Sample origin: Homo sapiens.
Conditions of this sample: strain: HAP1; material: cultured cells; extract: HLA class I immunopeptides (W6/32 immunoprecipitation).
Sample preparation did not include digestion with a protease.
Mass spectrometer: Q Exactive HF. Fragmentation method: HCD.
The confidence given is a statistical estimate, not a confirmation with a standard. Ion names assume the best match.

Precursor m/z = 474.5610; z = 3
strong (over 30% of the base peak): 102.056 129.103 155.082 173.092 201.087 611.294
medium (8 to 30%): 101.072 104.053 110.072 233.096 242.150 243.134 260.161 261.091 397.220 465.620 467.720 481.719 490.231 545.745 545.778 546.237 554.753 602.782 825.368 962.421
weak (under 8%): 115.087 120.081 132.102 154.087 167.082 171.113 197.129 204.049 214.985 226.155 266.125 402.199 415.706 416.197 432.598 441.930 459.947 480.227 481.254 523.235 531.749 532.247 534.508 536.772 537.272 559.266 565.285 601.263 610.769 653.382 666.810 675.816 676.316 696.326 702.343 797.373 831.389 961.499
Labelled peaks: 132.102 y1, 260.161 y2, 397.220 y3, 961.499 y8, 481.254 y8++, 545.778 y9++, 611.294 y10++, 675.816 y11++, 201.087 b2, 242.150 y2-H2O, 243.134 y2-NH3, 536.772 y9-H2O++, 602.782 y10-NH3++, 666.810 y11-H2O++, 173.092 a2, 233.096 int(EM-CO), 261.091 int(EM), 266.125 int(HQ), 101.072 imm Q, 102.056 imm E, 104.053 imm M, 110.072 imm H, 537.272 y9-H2O++ isotope, 676.316 y11++ isotope
Matches: {"AEMEAARHEHQL": 0.99}
Formula: C58H92N20O20S
Calculated monoisotopic mass: 1420.6517 Da
Error: +6.6 ppm
Explained intensity: 56%
Backbone bonds with an ion: 7 of 11
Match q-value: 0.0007
Taxon: Homo sapiens
Order taken from the database: A5-E9